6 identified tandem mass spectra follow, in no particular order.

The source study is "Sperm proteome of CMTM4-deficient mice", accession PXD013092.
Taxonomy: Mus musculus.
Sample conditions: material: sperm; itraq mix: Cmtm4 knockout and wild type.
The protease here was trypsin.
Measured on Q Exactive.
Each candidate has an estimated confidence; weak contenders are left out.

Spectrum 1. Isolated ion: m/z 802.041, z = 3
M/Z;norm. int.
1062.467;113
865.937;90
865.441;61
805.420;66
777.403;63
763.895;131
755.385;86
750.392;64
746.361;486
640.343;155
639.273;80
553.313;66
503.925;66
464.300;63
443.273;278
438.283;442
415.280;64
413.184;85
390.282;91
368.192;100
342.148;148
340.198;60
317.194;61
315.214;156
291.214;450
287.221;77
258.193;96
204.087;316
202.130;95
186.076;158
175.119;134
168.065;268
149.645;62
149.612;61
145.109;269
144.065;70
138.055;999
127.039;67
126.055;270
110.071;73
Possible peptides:
* [iTRAQ4plex]-LSFGSNHSDFK[iTRAQ4plex], glycosylated (about 876 Da of glycan, composition uncertain), taking the precursor as the M+1 isotope peak - 0.90
Observed mass: 2403.101 Da
Interpreted peaks:
* 138.055 = HexNAc fragment oxonium
* 291.214 = y1
* 438.283 = y2
* 204.087 = HexNAc oxonium
* 145.109 = whole tag
* 168.065 = HexNAc-2H2O oxonium
* 186.076 = HexNAc-H2O oxonium
* 640.343 = y4
* 763.895 = Y0++
* 258.193 = b1
* 865.937 = Y1++ 13C
* 110.071 = H immonium
* 144.065 = HexNAc fragment oxonium
* 553.313 = y3
* 750.392 = b6
* 777.403 = y5
* 464.300 = a3
* 865.441 = Y1++

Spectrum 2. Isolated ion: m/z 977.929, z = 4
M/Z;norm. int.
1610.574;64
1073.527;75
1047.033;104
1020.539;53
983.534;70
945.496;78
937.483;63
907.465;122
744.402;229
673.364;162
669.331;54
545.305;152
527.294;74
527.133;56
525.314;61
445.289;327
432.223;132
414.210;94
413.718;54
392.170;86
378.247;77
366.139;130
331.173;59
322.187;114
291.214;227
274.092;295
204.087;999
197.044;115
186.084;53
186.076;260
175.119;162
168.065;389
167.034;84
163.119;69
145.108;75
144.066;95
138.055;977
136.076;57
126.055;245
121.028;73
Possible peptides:
* [iTRAQ4plex]-DATIQAYLSSGNFSK[iTRAQ4plex] with an N-glycan of about 2019 Da, composition not settled - 0.90
Observed mass: 3907.687 Da
Interpreted peaks:
* 204.087 = HexNAc oxonium
* 138.055 = HexNAc fragment oxonium
* 168.065 = HexNAc-2H2O oxonium
* 274.092 = NeuAc-H2O oxonium
* 186.076 = HexNAc-H2O oxonium
* 744.402 = b6
* 291.214 = y1
* 673.364 = b5
* 545.305 = b4
* 432.223 = b3
* 366.139 = HexHexNAc oxonium
* 907.465 = b7
* 1047.033 = Y1++
* 144.066 = HexNAc fragment oxonium
* 414.210 = b3-H2O
* 945.496 = Y0++
* 378.247 = y2
* 145.108 = whole tag
* 527.294 = b4-H2O
* 983.534 = y8
* 525.314 = y3
* 331.173 = b2
* 136.076 = Y immonium
* 1020.539 = b8

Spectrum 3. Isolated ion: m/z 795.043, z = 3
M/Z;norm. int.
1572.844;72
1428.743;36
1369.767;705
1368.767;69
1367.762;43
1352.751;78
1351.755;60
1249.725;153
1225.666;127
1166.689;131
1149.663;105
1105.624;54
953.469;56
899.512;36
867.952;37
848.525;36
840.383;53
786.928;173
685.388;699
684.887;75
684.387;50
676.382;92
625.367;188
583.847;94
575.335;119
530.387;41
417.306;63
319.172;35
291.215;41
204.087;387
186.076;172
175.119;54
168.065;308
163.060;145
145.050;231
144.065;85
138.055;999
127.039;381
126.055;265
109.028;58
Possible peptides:
* [iTRAQ4plex]-K[iTRAQ4plex]IFGN[Glycan:HexNAc2Hex5]GSR - 0.90
Modified residues: an iTRAQ 4-plex tag on the N-terminus, an iTRAQ 4-plex tag on K1 and an N-glycan of composition HexNAc2Hex5 on N5 | Calculated mass: 2382.1040 Da | Bond coverage: 4 of 7 | Observed mass: 2382.107 Da | Order taken from the database: F3-N5, G6-S7
Interpreted peaks:
* 138.055 = HexNAc fragment oxonium
* 1369.767 = Y1
* 685.388 = Y1++
* 204.087 = HexNAc oxonium
* 168.065 = HexNAc-2H2O oxonium
* 786.928 = Y2++
* 186.076 = HexNAc-H2O oxonium
* 1166.689 = Y0
* 583.847 = Y0++
* 144.065 = HexNAc fragment oxonium
* 1572.844 = Y2
* 417.306 = b1
* 175.119 = y1
* 530.387 = b2
* 867.952 = Y3++
* 848.525 = b5
* 319.172 = y3

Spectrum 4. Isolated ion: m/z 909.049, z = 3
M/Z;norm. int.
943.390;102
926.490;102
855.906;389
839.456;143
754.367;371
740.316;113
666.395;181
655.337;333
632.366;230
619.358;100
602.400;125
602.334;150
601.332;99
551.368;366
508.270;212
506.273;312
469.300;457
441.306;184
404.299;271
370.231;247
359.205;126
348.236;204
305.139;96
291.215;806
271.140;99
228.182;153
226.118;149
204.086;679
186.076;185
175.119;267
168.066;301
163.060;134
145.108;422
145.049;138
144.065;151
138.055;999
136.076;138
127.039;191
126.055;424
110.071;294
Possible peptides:
* [iTRAQ4plex]-C[Carbamidomethyl]NYSAIFC[Carbamidomethyl]GK[iTRAQ4plex] plus an N-glycan near 1216 Da; its composition is open, taking the precursor as the M+1 isotope peak - 0.90
Observed mass: 2724.125 Da
Interpreted peaks:
* 138.055 = HexNAc fragment oxonium
* 291.215 = y1
* 204.086 = HexNAc oxonium
* 145.108 = whole tag
* 855.906 = Y1++
* 754.367 = Y0++
* 655.337 = y4
* 168.066 = HexNAc-2H2O oxonium
* 508.270 = y3
* 348.236 = y2
* 186.076 = HexNAc-H2O oxonium
* 144.065 = HexNAc fragment oxonium
* 839.456 = y6
* 136.076 = Y immonium
* 740.316 = b5
* 926.490 = y7
* 305.139 = b1

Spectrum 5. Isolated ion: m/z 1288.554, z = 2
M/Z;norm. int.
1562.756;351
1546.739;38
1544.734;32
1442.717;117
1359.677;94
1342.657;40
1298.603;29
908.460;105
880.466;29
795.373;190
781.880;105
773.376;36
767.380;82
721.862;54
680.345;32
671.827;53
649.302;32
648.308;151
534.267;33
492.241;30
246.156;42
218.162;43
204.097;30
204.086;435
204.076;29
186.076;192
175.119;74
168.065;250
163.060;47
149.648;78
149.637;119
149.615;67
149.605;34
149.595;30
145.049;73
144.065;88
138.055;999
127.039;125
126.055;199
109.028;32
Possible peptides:
* [iTRAQ4plex]-TSSNNFIYN[Glycan:HexNAc2Hex5]R - 0.90
Modified residues: an iTRAQ 4-plex tag on the N-terminus and an N-glycan of composition HexNAc2Hex5 on N9 | Calculated mass: 2575.0929 Da | Bond coverage: 6 of 9 | Organism: Mus musculus | Observed mass: 2575.093 Da | Order taken from the database: S2-N4, Y8-N9
Interpreted peaks:
* 138.055 = HexNAc fragment oxonium
* 204.086 = HexNAc oxonium
* 1562.756 = Y1
* 168.065 = HexNAc-2H2O oxonium
* 186.076 = HexNAc-H2O oxonium
* 795.373 = b6
* 648.308 = b5
* 908.460 = b7
* 781.880 = Y1++
* 1359.677 = Y0
* 144.065 = HexNAc fragment oxonium
* 767.380 = a6
* 175.119 = y1
* 218.162 = a1
* 246.156 = b1
* 534.267 = b4
* 680.345 = Y0++
* 880.466 = a7

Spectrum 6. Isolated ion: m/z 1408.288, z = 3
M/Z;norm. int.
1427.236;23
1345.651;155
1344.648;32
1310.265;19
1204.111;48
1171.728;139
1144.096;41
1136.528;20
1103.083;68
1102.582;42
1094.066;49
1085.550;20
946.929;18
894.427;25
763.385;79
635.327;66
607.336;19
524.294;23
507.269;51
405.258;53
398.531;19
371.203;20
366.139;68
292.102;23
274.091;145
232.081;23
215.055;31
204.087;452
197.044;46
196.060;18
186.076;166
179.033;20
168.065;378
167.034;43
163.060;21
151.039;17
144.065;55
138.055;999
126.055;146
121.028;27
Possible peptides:
* [iTRAQ4plex]-SFQQQMQNYLK[iTRAQ4plex]DNK[iTRAQ4plex], glycosylated (about 2019 Da of glycan, composition uncertain) - 0.90
Observed mass: 4221.842 Da
Interpreted peaks:
* 138.055 = HexNAc fragment oxonium
* 204.087 = HexNAc oxonium
* 168.065 = HexNAc-2H2O oxonium
* 186.076 = HexNAc-H2O oxonium
* 274.091 = NeuAc-H2O oxonium
* 763.385 = b5
* 366.139 = HexHexNAc oxonium
* 1103.083 = Y0++ 13C
* 635.327 = b4
* 144.065 = HexNAc fragment oxonium
* 405.258 = y2
* 507.269 = b3
* 1204.111 = Y1++
* 1102.582 = Y0++
* 894.427 = b6
* 292.102 = NeuAc oxonium
* 1136.528 = b8
* 607.336 = a4